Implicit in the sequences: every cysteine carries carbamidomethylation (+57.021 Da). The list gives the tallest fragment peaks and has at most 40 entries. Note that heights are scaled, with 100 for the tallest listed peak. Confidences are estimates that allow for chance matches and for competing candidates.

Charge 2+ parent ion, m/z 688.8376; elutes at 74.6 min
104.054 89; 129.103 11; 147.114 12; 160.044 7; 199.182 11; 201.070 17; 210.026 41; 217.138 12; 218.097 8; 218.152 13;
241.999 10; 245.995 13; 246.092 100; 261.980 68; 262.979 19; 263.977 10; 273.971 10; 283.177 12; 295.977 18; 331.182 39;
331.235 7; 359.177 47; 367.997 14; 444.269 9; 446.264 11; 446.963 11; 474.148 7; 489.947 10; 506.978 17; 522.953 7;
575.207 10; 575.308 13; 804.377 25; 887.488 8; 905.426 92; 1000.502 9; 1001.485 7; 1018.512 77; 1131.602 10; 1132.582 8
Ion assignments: b3 at 246.09, y8 at 905.43, Imm-M at 104.05, y9 at 1018.51, b4 at 359.18, a4 at 331.18, y7 at 804.38, y5 at 575.31, y2 at 218.15, y1 at 147.11, y4 at 446.26, y1-H2O at 129.10, y10 at 1131.60, y9-H2O at 1000.50, a3 at 218.10, y9-NH3 at 1001.49, y3 at 331.24, int(NDED) at 474.15
What it could be:
1) GGMILTNDEDLAK (0.50)
2) GGMILTNDEDIAK (0.50)
These differ only by I and L, which have the same mass.
Precursor neutral mass: 1375.661 Da

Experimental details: The enzyme used for digestion was trypsin. Mass spectrometer used: Q Exactive.